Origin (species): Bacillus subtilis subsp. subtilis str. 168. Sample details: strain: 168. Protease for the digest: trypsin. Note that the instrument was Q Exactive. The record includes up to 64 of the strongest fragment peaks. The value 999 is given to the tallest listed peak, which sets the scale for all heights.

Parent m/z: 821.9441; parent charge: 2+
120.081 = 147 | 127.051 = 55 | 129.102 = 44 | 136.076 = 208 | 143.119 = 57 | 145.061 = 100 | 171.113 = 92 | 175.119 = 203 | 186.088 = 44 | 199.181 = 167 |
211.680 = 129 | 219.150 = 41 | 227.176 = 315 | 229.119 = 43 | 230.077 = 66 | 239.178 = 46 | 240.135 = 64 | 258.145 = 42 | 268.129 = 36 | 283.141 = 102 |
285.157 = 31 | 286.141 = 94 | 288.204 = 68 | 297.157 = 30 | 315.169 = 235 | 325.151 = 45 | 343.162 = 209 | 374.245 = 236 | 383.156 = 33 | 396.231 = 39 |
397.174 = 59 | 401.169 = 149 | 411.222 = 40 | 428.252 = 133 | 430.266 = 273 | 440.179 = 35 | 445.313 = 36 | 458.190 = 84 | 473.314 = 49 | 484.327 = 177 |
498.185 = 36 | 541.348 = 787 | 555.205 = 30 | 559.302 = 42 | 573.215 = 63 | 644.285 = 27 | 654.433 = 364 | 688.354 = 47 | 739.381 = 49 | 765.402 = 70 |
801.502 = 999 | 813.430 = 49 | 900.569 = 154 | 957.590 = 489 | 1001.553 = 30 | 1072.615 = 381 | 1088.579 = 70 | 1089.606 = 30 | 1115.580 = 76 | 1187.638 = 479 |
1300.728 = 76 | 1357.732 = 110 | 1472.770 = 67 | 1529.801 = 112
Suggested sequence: IGN[Deamidated]GLDDGVFLGPVIR
How sure: near certain
Alternative assignments: none
Elemental formula: C74H119N19O23 | Calculated monoisotopic mass: 1641.8726 Da | Error: +0.6 ppm | Protein: Malonate-semialdehyde dehydrogenase (iolA, P42412) | Protein positions: 313-328 | Organism: Bacillus subtilis | Neutral mass: 1641.874 Da
Fragment annotation: 801.502: y7; 541.348: y5; 957.590: y9; 1187.638: y11; 1072.615: y10; 654.433: y6; 315.169: a4; 343.162: b4; 175.119: y1; 484.327: y4; 900.569: y8; 401.169: int(N[Deamidated]GLD); 120.081: immonium F; 1529.801: y15; 286.141: b3; 171.113: b2; 1300.728: y12; 765.402: y15++; 288.204: y2; 1472.770: y14; 230.077: int(GN[Deamidated]G); 143.119: a2; 813.430: parent-NH3++; 325.151: b4-H2O; 229.119: int(LD); 258.145: a3; 268.129: b3-H2O